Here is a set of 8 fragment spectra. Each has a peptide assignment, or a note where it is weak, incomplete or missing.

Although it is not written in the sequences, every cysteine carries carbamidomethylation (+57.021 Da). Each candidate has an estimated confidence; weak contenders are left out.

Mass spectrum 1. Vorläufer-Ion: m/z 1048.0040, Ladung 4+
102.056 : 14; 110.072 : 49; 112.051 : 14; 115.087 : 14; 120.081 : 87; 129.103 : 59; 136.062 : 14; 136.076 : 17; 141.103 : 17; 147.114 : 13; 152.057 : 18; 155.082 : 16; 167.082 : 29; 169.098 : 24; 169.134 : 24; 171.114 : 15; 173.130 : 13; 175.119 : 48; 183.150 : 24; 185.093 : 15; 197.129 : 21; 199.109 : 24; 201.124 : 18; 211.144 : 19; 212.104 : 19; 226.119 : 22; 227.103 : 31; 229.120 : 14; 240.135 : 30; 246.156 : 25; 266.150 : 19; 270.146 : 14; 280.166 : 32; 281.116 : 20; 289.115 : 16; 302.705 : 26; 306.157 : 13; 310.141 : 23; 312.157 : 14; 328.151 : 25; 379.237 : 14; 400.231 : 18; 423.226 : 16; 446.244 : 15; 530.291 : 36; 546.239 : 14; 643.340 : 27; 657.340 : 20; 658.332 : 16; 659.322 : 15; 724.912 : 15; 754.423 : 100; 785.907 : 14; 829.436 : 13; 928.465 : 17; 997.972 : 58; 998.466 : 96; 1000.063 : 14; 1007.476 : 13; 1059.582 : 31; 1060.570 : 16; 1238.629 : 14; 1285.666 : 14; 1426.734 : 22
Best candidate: VPS[+79.9663]ISSFPETLPS[+79.9663]PNPNVERDPLAPTPEPAHPSGIPQR at M+1
Certainty: 0.30
Not ruled out: VPS[+79.9663]ISSFPETLPSPNPNVERDPLAPT[+79.9663]PEPAHPSGIPQR at M+1, probability 0.15; VPSISS[+79.9663]FPETLPS[+79.9663]PNPNVERDPLAPTPEPAHPSGIPQR at M+1, probability 0.10; VPSIS[+79.9663]SFPETLPS[+79.9663]PNPNVERDPLAPTPEPAHPSGIPQR at M+1, probability 0.05; something unlisted, probability 0.40
These differ only in where the modification sits.
Matched peaks for the first candidate: 102.056: immonium E | 110.072: immonium H | 120.081: immonium F | 169.134: a2 | 175.119: y1 | 197.129: b2 | 266.150: b3-H3PO4 | 270.146: internal-APT | 306.157: internal-PAH | 310.141: internal-PET-H2O | 328.151: internal-PET | 379.237: b4-H3PO4 | 400.231: y3 | 446.244: y8 2+ | 530.291: y10 2+ | 546.239: b5-H2O | 643.340: y12 2+ | 754.423: y7 | 1059.582: y10 | 1285.666: y12 | 1426.734: y27-H3PO4 2+

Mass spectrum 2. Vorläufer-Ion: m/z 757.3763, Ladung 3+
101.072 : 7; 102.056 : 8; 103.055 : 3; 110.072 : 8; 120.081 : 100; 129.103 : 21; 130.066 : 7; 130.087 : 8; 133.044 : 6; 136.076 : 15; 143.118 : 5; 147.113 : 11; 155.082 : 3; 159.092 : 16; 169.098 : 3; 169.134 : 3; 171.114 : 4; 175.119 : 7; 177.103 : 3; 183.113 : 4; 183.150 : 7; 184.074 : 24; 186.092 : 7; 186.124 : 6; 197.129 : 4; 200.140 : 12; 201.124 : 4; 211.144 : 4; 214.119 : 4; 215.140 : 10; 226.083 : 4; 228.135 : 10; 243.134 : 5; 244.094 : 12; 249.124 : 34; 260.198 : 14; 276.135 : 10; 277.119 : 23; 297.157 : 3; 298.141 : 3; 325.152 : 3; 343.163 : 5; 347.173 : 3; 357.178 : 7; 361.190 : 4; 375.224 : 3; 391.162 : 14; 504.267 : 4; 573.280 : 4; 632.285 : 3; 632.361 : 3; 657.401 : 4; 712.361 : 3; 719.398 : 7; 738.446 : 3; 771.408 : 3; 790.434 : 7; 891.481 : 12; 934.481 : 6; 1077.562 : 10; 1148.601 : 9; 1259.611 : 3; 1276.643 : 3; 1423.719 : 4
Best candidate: FENLENVFQAWTASKEDLK at M+1
Certainty: 0.95
Not ruled out: none
Mods: none; Share of listed intensity explained: 73%; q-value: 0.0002; Order taken from the database: F1-E2, L4-V7
Matched peaks: 101.072: immonium Q | 102.056: immonium E | 120.081: immonium F | 129.103: y1-H2O | 130.087: y1-NH3 | 147.113: y1 | 159.092: immonium W | 186.124: internal-NV-CO | 200.140: internal-NL-CO | 214.119: internal-NV | 215.140: internal-LE-CO | 226.083: internal-EN-H2O | 228.135: internal-NL | 243.134: internal-LE | 244.094: internal-EN | 249.124: a2 | 260.198: y2 | 276.135: internal-FQ | 277.119: b2 | 325.152: internal-ENV-H2O | 343.163: internal-ENV | 347.173: internal-FQA | 357.178: internal-ENL | 361.190: internal-NVF | 375.224: y3 | 391.162: b3 | 504.267: y4 | 632.361: y5 | 712.361: y12 2+ | 719.398: y6 | 790.434: y7 | 891.481: y8 | 1077.562: y9 | 1148.601: y10 | 1259.611: y11-NH3 | 1276.643: y11 | 1423.719: y12

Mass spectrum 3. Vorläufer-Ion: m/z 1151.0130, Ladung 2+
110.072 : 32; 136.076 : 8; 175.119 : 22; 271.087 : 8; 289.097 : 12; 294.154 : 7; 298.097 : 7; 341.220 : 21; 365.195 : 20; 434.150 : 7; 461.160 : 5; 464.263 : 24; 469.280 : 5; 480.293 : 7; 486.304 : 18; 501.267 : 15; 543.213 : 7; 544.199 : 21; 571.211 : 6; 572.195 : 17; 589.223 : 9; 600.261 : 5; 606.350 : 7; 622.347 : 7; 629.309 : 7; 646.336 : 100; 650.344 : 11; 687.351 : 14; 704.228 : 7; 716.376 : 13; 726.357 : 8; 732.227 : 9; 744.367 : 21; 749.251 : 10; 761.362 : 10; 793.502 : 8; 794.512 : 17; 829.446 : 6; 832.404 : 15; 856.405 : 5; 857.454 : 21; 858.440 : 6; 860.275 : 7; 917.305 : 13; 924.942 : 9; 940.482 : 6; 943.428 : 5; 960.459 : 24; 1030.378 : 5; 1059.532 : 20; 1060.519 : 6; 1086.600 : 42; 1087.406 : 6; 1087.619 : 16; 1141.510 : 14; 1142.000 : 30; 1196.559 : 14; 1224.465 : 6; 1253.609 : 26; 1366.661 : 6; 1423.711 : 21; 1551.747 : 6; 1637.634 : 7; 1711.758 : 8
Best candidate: QCYHCQGLGHVQADCPTLR at M+1
Certainty: 0.99
Not ruled out: none
Mods: only the fixed ones; Share of listed intensity explained: 59%; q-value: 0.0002; Order taken from the database: Q1-C2, G7-L8, G9-H10, P16-L18
Matched peaks: 110.072: immonium H | 136.076: immonium Y | 175.119: y1 | 271.087: b2-H2O | 289.097: b2 | 294.154: internal-GHV | 298.097: internal-HC | 365.195: internal-HVQ | 434.150: b3-H2O | 461.160: internal-CYH | 469.280: y4-NH3 | 486.304: y4 | 571.211: b4-H2O | 572.195: b4-NH3 | 589.223: b4 | 629.309: y5-NH3 | 646.336: y5 | 732.227: b5-NH3 | 749.251: b5 | 761.362: y6 | 832.404: y7 | 856.405: y15 2+ | 860.275: b6-NH3 | 917.305: b7-NH3 | 924.942: y16 2+ | 943.428: y8-NH3 | 960.459: y8 | 1059.532: y9 | 1087.406: b9-NH3 | 1141.510: precursor-H2O 2+ | 1142.000: precursor-NH3 2+ | 1224.465: b10-NH3 | 1253.609: y11 | 1423.711: y13

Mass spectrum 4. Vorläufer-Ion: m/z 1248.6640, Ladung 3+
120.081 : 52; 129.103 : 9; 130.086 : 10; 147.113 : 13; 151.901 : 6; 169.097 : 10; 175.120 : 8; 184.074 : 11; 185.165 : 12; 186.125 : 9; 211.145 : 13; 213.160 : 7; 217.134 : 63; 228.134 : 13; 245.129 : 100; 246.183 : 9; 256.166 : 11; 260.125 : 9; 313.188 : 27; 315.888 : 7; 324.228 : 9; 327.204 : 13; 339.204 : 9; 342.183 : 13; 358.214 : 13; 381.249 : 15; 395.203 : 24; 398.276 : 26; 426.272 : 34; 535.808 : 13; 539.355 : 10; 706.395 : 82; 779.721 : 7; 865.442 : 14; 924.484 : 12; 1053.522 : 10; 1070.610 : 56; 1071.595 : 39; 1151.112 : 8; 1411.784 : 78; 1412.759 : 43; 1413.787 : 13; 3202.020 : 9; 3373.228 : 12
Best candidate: VLNVSEPHFIDAFLMTGTPFLPPFPPLTDSTLVK at M+3
Certainty: 0.60
Not ruled out: something unlisted, probability 0.40
Matched peaks: 120.081: immonium F | 129.103: y1-H2O | 130.086: y1-NH3 | 147.113: y1 | 185.165: a2 | 213.160: b2 | 246.183: y2 | 260.125: internal-TGT | 327.204: b3 | 342.183: internal-PPF | 358.214: internal-PFL | 398.276: a4 | 426.272: b4 | 535.808: y10 2+ | 706.395: y13 2+ | 1070.610: y10 | 1411.784: y13

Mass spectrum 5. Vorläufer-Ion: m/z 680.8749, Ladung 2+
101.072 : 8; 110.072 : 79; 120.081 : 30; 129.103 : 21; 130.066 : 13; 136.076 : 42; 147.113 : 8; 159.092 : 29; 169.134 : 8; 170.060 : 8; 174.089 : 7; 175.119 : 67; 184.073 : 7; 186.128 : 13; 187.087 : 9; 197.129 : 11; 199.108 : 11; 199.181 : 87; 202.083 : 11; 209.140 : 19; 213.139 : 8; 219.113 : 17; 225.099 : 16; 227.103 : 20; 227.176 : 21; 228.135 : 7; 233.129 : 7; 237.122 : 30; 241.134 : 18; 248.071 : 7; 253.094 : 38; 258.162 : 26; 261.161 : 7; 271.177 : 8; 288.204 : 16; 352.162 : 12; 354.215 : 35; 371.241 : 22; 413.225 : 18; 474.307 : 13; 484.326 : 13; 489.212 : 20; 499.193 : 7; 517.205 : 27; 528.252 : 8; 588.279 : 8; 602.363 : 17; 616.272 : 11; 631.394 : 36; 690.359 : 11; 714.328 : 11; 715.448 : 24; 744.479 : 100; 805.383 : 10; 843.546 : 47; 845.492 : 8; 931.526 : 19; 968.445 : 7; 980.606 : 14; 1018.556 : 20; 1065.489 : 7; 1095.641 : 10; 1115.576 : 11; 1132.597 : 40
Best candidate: TYDHVLFLPVR at M+1
Certainty: 0.99
Not ruled out: none
Mods: none; Share of listed intensity explained: 52%; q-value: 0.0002; Order taken from the database: T1-Y2, P9-V10
Matched peaks: 110.072: immonium H | 120.081: immonium F | 136.076: immonium Y | 169.134: internal-PV-CO | 175.119: y1 | 197.129: internal-PV | 225.099: internal-DH-CO | 237.122: a2 | 253.094: internal-DH | 261.161: internal-LF | 352.162: internal-DHV | 354.215: y3-NH3 | 371.241: y3 | 484.326: y4 | 489.212: a4 | 499.193: b4-H2O | 517.205: b4 | 588.279: a5 | 616.272: b5 | 631.394: y5 | 744.479: y6 | 843.546: y7 | 980.606: y8 | 1095.641: y9

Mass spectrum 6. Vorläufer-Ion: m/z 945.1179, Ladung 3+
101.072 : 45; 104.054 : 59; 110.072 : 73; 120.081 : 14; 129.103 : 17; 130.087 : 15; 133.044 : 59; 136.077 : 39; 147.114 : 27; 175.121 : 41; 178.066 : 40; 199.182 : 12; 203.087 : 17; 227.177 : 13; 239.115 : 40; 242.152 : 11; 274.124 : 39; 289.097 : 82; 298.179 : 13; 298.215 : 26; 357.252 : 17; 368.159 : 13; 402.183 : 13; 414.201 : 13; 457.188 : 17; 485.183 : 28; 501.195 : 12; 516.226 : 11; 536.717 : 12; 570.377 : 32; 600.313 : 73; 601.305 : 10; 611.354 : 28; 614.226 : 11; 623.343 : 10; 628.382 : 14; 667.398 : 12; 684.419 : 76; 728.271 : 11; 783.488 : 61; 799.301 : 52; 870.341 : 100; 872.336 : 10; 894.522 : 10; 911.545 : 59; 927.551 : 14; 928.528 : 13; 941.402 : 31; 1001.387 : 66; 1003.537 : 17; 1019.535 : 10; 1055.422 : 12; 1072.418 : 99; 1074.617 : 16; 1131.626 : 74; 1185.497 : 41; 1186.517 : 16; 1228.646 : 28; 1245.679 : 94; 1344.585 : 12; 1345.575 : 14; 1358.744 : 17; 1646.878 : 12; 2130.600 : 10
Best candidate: MDTHENAAMAICQLNGYQVNGRPLK at M+2
Certainty: 0.98
Not ruled out: none
Mods: only the fixed ones; Share of listed intensity explained: 76%; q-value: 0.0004; Order taken from the database: M1-H4, C12-Q13, G21-R22, P23-L24
Matched peaks: 101.072: immonium Q | 104.054: immonium M | 110.072: immonium H | 129.103: y1-H2O | 130.087: y1-NH3 | 133.044: immonium C(cam) | 136.077: immonium Y | 147.114: y1 | 203.087: internal-AM | 239.115: internal-TH | 242.152: internal-QL | 274.124: internal-IC | 289.097: internal-CQ | 357.252: y3 | 368.159: internal-THE | 402.183: internal-ICQ | 457.188: a4 | 485.183: b4 | 501.195: b9 2+ | 516.226: internal-CQLN | 536.717: b10 2+ | 570.377: y5 | 614.226: b5 | 623.343: y11 2+ | 667.398: y6-NH3 | 684.419: y6 | 728.271: b6 | 783.488: y7 | 799.301: b7 | 870.341: b8 | 894.522: y8-NH3 | 911.545: y8 | 1001.387: b9 | 1072.418: b10 | 1074.617: y9 | 1131.626: y10 | 1185.497: b11 | 1228.646: y11-NH3 | 1245.679: y11 | 1358.744: y12

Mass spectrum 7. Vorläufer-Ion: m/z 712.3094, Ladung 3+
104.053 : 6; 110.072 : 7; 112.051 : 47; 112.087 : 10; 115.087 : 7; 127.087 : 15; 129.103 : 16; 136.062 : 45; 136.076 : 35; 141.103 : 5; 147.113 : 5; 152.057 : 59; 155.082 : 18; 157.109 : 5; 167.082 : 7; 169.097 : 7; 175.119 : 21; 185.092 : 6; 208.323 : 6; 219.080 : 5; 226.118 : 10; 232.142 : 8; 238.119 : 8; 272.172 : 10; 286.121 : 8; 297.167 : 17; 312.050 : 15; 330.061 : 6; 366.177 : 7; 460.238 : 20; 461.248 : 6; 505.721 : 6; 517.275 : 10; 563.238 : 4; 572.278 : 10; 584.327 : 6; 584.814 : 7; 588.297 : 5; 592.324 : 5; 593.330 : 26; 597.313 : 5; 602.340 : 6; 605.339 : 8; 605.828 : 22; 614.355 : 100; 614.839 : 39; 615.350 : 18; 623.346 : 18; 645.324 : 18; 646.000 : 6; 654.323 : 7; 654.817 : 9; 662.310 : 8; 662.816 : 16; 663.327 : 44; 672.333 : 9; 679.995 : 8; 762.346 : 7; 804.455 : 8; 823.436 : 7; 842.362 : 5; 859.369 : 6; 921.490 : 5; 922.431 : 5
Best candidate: APSQPQY[+79.9663]SGSGAGGYGGAPSEK at M+2
Certainty: 0.35
Not ruled out: APS[+79.9663]QPQYSGSGAGGYGGAPSEK at M+2, probability 0.20; APSQPQYSGS[+79.9663]GAGGYGGAPSEK at M+2, probability 0.15; APSQPQYS[+79.9663]GSGAGGYGGAPSEK at M+2, probability 0.15; something unlisted, probability 0.15
These differ only in where the modification sits.
Matched peaks for the first candidate: 129.103: y1-H2O | 136.076: immonium Y | 141.103: a2 | 147.113: y1 | 169.097: b2 | 238.119: b3-H2O | 366.177: b4-H2O | 460.238: y4 | 588.297: y6 | 645.324: y7 | 922.431: y10

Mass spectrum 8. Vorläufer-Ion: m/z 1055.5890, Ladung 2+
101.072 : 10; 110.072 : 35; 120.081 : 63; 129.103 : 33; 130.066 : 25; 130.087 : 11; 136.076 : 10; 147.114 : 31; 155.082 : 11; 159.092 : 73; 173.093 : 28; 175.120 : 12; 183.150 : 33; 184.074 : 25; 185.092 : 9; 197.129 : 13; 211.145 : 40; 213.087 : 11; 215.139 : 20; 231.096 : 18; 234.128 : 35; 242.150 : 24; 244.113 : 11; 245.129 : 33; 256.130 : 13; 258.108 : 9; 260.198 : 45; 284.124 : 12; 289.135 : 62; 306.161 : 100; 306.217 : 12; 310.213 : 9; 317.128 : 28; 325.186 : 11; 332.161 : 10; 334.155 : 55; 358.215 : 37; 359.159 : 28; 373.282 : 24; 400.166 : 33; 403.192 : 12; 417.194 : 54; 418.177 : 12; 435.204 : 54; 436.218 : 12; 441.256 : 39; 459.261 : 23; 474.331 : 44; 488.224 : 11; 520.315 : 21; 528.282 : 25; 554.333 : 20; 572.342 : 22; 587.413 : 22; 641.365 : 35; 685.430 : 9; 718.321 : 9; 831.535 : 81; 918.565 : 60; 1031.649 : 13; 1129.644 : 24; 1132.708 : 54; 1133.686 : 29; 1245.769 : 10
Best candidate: WFTATEQLTLSPFLTLLK at M+1
Certainty: 0.98
Not ruled out: none
Mods: none; Share of listed intensity explained: 65%; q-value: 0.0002; Order taken from the database: W1-F2, A4-Q7, P12-F13
Matched peaks: 101.072: immonium Q | 120.081: immonium F | 129.103: y1-H2O | 130.087: y1-NH3 | 147.114: y1 | 155.082: internal-TA-H2O | 159.092: immonium W | 173.093: internal-TA | 185.092: internal-SP | 197.129: internal-LT-H2O | 213.087: internal-TE-H2O | 215.139: internal-LT | 231.096: internal-TE | 242.150: internal-QL | 245.129: internal-PF | 258.108: internal-EQ | 260.198: y2 | 306.161: a2 | 332.161: internal-SPF | 334.155: b2 | 358.215: internal-PFL | 359.159: internal-TEQ | 373.282: y3 | 417.194: b3-H2O | 435.204: b3 | 459.261: internal-PFLT | 474.331: y4 | 488.224: b4-H2O | 572.342: internal-PFLTL | 587.413: y5 | 685.430: internal-PFLTLL | 718.321: b6-H2O | 831.535: y7 | 918.565: y8 | 1031.649: y9 | 1132.708: y10 | 1245.769: y11

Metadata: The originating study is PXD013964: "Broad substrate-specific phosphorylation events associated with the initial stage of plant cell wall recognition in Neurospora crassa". Taxon: Neurospora crassa. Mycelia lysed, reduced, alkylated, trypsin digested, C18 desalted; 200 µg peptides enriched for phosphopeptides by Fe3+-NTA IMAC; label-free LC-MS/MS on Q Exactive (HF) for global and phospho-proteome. The protease used was trypsin.